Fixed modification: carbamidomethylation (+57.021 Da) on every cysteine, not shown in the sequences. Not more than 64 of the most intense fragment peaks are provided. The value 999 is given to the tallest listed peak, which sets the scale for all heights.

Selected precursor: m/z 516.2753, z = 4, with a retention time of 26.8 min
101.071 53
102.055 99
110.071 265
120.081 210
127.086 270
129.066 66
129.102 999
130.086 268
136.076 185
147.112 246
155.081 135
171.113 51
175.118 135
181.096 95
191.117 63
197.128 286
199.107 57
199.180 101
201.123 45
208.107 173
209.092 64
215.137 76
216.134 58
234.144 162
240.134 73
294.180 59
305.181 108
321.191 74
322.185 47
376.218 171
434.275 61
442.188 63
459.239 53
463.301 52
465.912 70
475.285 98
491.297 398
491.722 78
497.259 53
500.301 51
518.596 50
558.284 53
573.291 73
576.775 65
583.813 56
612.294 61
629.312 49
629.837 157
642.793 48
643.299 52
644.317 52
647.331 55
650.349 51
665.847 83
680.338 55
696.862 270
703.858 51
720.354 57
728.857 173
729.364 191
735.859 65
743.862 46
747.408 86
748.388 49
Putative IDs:
  QPLLGPPESM(ox)REHVVAASK (good, 90%)
Elemental formula: C89H148N26O28S
Calculated monoisotopic mass: 2061.0677 Da
Precursor mass error: +2.1 ppm
Explained intensity: 55%
Cleavages seen: 8 of 18
Stretches of unproven order: Q1-G5, E8-V14
Fragment assignments: 101.071 a1; 102.055 imm E; 110.071 imm H; 129.102 y1-H2O; 130.086 y1-NH3; 147.112 y1; 208.107 b2-H2O; 209.092 b2-NH3; 216.134 y2-H2O; 234.144 y2; 305.181 y3; 321.191 b3-H2O; 376.218 y4; 434.275 b4-H2O; 475.285 y5; 491.297 b5-H2O; 518.596 y14(3+); 680.338 y12(2+); 696.862 y13-CH4SO(2+); 720.354 y13-NH3(2+); 728.857 y13(2+); 729.364 y13(2+) iso1; 735.859 b13-H2O(2+)

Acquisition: Origin (species): Homo sapiens. Digestion of the proteins employed trypsin. Fragmentation type: HCD.